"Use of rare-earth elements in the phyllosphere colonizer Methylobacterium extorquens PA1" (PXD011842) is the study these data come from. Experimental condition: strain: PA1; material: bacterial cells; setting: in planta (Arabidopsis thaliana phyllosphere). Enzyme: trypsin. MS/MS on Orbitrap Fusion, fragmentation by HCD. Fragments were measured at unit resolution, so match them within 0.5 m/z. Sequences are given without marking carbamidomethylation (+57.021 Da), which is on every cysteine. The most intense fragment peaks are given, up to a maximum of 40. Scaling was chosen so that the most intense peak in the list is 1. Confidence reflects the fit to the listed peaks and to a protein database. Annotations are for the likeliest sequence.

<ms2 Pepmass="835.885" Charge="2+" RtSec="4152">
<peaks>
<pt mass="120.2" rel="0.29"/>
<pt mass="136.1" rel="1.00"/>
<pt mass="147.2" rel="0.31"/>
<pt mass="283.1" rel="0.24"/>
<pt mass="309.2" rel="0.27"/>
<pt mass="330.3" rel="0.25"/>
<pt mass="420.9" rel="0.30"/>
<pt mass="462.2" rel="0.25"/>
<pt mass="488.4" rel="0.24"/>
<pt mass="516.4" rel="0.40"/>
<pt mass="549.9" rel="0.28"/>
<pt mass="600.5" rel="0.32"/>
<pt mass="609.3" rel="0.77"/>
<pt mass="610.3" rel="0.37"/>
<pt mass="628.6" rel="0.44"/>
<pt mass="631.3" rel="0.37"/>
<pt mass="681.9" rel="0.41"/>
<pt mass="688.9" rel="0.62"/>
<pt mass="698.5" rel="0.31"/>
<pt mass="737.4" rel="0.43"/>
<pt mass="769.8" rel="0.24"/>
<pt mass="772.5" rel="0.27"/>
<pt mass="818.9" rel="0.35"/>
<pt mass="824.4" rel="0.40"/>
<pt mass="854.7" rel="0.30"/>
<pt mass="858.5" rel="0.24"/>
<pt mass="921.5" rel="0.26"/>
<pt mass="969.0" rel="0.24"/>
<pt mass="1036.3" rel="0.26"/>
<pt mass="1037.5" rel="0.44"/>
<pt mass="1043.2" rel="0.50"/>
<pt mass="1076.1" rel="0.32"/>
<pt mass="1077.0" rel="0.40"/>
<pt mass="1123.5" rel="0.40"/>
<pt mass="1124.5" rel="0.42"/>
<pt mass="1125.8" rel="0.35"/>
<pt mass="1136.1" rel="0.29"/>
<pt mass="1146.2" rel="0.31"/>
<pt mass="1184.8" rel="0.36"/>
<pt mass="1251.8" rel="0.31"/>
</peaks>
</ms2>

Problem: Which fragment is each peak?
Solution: y3 at 462.2; y4 at 609.3; y5 at 772.5; y7 at 1036.3; y8 at 1123.5; y9 at 1251.8; Imm-F at 120.2; Imm-Y at 136.1; y4 isotope at 610.3

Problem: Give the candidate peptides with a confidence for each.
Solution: AGYQQSYTYFTWR (99%)

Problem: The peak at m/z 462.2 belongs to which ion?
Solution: The signal at m/z 462.2 corresponds to y3, namely the last 3 residues (TWR), charge 1+.